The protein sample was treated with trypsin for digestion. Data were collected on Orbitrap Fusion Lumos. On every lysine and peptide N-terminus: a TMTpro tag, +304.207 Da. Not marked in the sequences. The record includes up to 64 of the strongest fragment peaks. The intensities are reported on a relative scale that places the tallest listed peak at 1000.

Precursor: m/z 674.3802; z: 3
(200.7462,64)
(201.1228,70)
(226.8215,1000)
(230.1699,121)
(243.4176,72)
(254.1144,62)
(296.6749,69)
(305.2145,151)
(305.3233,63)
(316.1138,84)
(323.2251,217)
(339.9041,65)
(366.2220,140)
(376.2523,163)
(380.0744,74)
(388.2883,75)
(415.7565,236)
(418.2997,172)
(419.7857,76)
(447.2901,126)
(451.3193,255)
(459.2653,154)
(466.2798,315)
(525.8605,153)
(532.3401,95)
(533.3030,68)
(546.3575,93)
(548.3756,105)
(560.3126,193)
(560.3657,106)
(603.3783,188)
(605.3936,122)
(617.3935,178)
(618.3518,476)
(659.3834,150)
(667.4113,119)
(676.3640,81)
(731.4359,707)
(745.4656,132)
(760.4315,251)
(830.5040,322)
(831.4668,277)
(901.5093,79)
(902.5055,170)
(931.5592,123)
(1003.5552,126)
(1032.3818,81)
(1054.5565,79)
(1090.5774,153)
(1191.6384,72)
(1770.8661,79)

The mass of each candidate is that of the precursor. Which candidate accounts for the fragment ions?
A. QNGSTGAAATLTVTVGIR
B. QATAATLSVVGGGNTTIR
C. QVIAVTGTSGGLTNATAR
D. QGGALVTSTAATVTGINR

Answer: D (QGGALVTSTAATVTGINR). Per candidate, the matched b and y ions number 1 for A, 0 for B, 1 for C and 13 for D.

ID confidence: 0.99
Ion assignments: 305.2145 (tag ion), 459.2653 (y_4), 560.3126 (y_5), 618.3518 (b_4), 659.3834 (y_6), 731.4359 (b_5), 760.4315 (y_7), 830.5040 (b_6), 831.4668 (y_8), 902.5055 (y_9), 931.5592 (b_7), 1003.5552 (y_10), 1090.5774 (y_11), 1191.6384 (y_12)